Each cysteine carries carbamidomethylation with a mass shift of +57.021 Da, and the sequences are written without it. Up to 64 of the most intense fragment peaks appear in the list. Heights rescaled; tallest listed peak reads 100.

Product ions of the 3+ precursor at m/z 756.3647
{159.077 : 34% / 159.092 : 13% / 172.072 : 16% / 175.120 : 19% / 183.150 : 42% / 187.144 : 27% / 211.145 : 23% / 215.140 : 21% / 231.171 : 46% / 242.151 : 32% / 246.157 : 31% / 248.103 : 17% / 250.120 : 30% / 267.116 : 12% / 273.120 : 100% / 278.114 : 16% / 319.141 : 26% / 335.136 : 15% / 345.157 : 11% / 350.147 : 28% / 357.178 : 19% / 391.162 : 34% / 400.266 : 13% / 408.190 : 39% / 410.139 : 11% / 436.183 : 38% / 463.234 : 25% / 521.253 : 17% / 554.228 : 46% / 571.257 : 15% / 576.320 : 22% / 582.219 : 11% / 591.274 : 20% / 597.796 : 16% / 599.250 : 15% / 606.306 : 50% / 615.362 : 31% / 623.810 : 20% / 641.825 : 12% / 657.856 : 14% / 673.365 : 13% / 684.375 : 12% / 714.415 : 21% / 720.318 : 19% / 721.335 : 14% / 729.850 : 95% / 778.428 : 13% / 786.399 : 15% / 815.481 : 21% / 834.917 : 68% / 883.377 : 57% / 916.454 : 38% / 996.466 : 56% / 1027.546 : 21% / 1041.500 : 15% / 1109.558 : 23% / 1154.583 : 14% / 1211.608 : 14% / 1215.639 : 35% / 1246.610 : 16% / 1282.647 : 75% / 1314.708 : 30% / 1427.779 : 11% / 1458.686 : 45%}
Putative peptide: TGNYYPLPDHLIYESEEAR - 99%
Modifications: none | Theoretical neutral mass: 2266.0542 Da | Precursor mass error: +8.0 ppm | Matched intensity: 57% | Bond coverage: 14 of 18 | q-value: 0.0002 | Protein: Laminin subunit beta-1 (NEMVEDRAFT_v1g187372, A7S9X8) | Measured neutral mass: 2266.072 Da | Order not shown by the fragments: T1-G2, P8-D9, S15-E17
Identified fragments:
  175.120 y1
  246.157 y2
  591.274 y5
  720.318 y6
  883.377 y7
  996.466 y8
  1109.558 y9
  1246.610 y10
  623.810 y10²⁺
  1458.686 y12
  729.850 y12²⁺
  786.399 y13²⁺
  834.917 y14²⁺
  916.454 y15²⁺
  159.077 b2
  273.120 b3
  436.183 b4
  599.250 b5
  721.335 y12-NH3²⁺
  582.219 b5-NH3
  571.257 b10-NH3²⁺
  408.190 a4
  172.072 GN internal
  183.150 PL-CO internal
  211.145 PL internal
  250.120 NY-CO internal
  278.114 NY internal
  335.136 GNY internal
  350.147 PDH internal
  463.234 LPDH internal
  576.320 PDHLI internal
  673.365 PLPDHL internal
Likely interfering peptide: LTGNVDIQIVGDDLTVTNPKR (3+, m/z 756.75): b2 215.140, y3 400.266, y5 615.362, y7 815.481, y11 1215.639, y12 1314.708

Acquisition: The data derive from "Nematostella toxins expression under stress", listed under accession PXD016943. Sampled organism(s): Nematostella vectensis. Experimental condition: material: whole polyps (3 females pooled); strain: North Carolina population; treatment: control (20 °C, normal conditions). Enzyme used for proteolysis: trypsin. Fragmentation by HCD; spectra measured on Q Exactive.